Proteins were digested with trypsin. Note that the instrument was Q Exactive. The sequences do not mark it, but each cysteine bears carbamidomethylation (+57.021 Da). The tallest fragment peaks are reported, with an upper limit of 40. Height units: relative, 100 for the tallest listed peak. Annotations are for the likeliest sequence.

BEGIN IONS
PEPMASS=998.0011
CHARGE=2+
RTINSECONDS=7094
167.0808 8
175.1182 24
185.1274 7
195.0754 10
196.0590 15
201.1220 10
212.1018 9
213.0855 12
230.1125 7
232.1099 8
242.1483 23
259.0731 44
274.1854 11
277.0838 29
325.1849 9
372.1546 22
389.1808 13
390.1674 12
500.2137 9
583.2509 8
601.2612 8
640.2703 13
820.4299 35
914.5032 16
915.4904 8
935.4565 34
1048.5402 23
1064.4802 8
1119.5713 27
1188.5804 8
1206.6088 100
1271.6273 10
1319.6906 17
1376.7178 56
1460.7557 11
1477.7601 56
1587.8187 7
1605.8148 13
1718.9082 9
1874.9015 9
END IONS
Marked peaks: 175.1182 y1 | 1119.5713 y10 | 1206.6088 y11 | 1319.6906 y12 | 1376.7178 y13 | 1477.7601 y14 | 1605.8148 y15 | 1718.9082 y16 | 277.0838 b2 | 390.1674 b3 | 1587.8187 y15-H2O | 213.0855 b2-CH4SO | 259.0731 b2-H2O | 372.1546 b3-H2O | 500.2137 b4-H2O | 601.2612 b5-H2O | 185.1274 IA internal | 201.1220 IS internal | 212.1018 QT-H2O internal | 230.1125 QT internal | 242.1483 IQ internal | 389.1808 M[Oxidation]IQ internal
Call: EM[Oxidation]IQTGISTIDVMNSIAR
Confidence in the match: fairly high
Alternatives: none
Elemental formula: C82H143N23O30S2
Matched intensity: 68%
Cleavages seen: 8 of 17
Measured neutral mass: 1993.988 Da
Stretches of unproven order: E1-M2, T9-A17